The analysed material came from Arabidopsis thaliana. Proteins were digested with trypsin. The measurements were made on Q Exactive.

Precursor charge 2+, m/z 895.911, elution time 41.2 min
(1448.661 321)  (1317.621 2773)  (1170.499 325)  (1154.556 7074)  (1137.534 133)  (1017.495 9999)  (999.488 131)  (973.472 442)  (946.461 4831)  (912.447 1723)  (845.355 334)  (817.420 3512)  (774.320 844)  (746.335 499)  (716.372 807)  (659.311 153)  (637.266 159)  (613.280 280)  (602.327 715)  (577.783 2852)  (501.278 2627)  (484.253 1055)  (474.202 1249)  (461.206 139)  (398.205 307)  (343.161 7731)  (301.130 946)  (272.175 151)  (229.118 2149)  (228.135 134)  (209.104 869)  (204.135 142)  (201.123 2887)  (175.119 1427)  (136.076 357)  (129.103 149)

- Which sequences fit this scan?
  DLNMYHAETNTPASAR
Posterior probability: 99%

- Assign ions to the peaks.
  immonium Y	136.08
y1	175.12
a2	201.12
int HA	209.10
int LN	228.14
b2	229.12
int YH	301.13
b3	343.16
b4	474.20
y5-NH3	484.25
y5	501.28
y11²⁺	577.78
y6	602.33
b5	637.27
y12²⁺	659.31
y7	716.37
a6	746.34
b6	774.32
y8	817.42
b7	845.36
y9	946.46
y10-H2O	999.49
y10	1017.50
y11-NH3	1137.53
y11	1154.56
y12	1317.62
y13	1448.66

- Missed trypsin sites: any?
  Zero missed sites.

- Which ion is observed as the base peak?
  What appears at m/z 1017.495 is y10, namely the last 10 residues (AETNTPASAR), charge 1+.